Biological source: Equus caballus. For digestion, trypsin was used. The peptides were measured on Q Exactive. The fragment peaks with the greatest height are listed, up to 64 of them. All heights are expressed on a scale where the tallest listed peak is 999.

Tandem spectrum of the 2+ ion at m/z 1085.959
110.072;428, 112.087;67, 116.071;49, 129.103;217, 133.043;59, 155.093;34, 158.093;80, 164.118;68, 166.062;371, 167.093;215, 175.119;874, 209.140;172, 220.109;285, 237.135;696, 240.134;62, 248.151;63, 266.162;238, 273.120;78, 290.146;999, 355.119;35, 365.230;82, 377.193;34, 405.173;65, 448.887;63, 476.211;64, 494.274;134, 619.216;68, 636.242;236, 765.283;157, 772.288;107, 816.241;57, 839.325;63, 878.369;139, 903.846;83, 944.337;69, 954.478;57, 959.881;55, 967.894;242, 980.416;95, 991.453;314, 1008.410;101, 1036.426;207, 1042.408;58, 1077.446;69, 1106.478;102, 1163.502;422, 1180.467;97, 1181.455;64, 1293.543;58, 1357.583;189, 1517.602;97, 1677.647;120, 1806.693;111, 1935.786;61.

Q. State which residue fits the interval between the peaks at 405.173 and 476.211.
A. A residue mass of 71.037, that of alanine (A), matches the observed gap of 71.038.

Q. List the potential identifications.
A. VHKEC(cam)C(cam)H(cam)GDLLEC(cam)ADDR
Confidence: 90%

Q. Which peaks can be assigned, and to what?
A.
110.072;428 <Imm-H>, 112.087;67 <Imm-R-NH3>, 116.071;49 <n/a>, 129.103;217 <n/a>, 133.043;59 <Imm-C(cam)>, 155.093;34 <n/a>, 158.093;80 <y1-NH3>, 164.118;68 <n/a>, 166.062;371 <n/a>, 167.093;215 <n/a>, 175.119;874 <y1>, 209.140;172 <a2>, 220.109;285 <n/a>, 237.135;696 <b2>, 240.134;62 <n/a>, 248.151;63 <n/a>, 266.162;238 <int. HK>, 273.120;78 <y2-NH3>, 290.146;999 <y2>, 355.119;35 <int. C(cam)H(cam)>, 365.230;82 <b3>, 377.193;34 <n/a>, 405.173;65 <y3>, 448.887;63 <n/a>, 476.211;64 <y4>, 494.274;134 <b4>, 619.216;68 <y5-NH3>, 636.242;236 <y5>, 765.283;157 <y6>, 772.288;107 <n/a>, 816.241;57 <n/a>, 839.325;63 <y13^2+>, 878.369;139 <y7>, 903.846;83 <y14^2+>, 944.337;69 <n/a>, 954.478;57 <n/a>, 959.881;55 <n/a>, 967.894;242 <y15^2+>, 980.416;95 <a7>, 991.453;314 <y8>, 1008.410;101 <b7>, 1036.426;207 <y16^2+>, 1042.408;58 <n/a>, 1077.446;69 <prec-NH3^2+>, 1106.478;102 <y9>, 1163.502;422 <y10>, 1180.467;97 <b9>, 1181.455;64 <n/a>, 1293.543;58 <b10>, 1357.583;189 <y11>, 1517.602;97 <y12>, 1677.647;120 <y13>, 1806.693;111 <y14>, 1935.786;61 <n/a>.

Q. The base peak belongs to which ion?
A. The ion y2 accounts for m/z 290.146: the last 2 residues (DR), charge 1+.